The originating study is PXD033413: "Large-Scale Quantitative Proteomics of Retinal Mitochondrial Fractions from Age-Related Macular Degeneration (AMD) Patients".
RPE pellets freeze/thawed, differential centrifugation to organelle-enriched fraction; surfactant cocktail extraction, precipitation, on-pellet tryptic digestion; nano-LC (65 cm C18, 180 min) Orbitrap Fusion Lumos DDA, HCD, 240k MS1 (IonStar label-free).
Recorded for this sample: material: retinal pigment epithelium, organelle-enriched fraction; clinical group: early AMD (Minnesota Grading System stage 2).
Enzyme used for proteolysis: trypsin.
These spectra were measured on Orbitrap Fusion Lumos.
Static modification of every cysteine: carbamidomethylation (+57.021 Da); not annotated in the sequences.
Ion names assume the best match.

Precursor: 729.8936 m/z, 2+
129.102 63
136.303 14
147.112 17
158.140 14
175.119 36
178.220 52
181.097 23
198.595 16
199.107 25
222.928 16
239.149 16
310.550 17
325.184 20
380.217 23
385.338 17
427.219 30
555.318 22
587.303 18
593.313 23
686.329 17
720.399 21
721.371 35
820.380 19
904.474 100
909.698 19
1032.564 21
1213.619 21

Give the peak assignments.
  147.112 y1
  720.399 y6
  904.474 y8
  1032.564 y9
  199.107 b2
  427.219 b4
  555.318 b5
  1213.619 b11
  129.102 y1-H2O
  181.097 b2-H2O
  721.371 precursor-NH3^2

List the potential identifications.
PTLDKPSPETFVK
How sure: 99%

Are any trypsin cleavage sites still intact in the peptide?
None present.

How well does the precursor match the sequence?
Compared with the calculated m/z (729.8956), the error amounts to -2.7 ppm.

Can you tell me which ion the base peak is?
It is y8 at m/z 904.474: the last 8 residues (PSPETFVK), charge 1+.